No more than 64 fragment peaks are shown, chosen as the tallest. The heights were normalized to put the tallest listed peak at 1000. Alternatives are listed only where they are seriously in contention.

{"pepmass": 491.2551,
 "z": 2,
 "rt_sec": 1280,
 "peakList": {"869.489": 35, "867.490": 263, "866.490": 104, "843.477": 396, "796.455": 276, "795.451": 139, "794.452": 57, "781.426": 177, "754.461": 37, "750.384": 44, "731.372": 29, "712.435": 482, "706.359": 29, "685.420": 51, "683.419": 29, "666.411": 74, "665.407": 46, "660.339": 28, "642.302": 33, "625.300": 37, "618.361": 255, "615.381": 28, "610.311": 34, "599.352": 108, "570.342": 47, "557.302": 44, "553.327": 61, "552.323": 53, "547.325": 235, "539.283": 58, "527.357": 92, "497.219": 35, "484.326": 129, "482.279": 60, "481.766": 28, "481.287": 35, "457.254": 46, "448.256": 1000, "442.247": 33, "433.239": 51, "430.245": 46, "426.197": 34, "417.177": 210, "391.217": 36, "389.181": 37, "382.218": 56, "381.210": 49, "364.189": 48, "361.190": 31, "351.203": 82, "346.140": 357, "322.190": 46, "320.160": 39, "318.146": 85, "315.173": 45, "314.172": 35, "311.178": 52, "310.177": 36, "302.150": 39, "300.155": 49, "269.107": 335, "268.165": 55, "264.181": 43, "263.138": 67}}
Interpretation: EAYAVPFGK
Posterior probability: 0.99
Next best: none in contention
Modifications: none; Calculated monoisotopic mass: 980.4967 Da; Precursor error: -1.1 ppm; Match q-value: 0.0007; Order not shown by the fragments: E1-A2, F7-K9
What each peak is:
mz,ion
268.17,int(AVP)
302.15,int(PFG)
346.14,b3-H2O
351.20,y3
391.22,y7 2+
417.18,b4-H2O
430.25,y4-H2O
448.26,y4
547.33,y5
618.36,y6
781.43,y7

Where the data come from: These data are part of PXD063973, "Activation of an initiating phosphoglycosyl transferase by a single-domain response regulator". This one is from Myxococcus xanthus DK 1622. Sample conditions: strain: DK1622 background; material: cells. Protease used: trypsin. Tandem mass spectra were obtained on Orbitrap Exploris 480 by means of HCD fragmentation.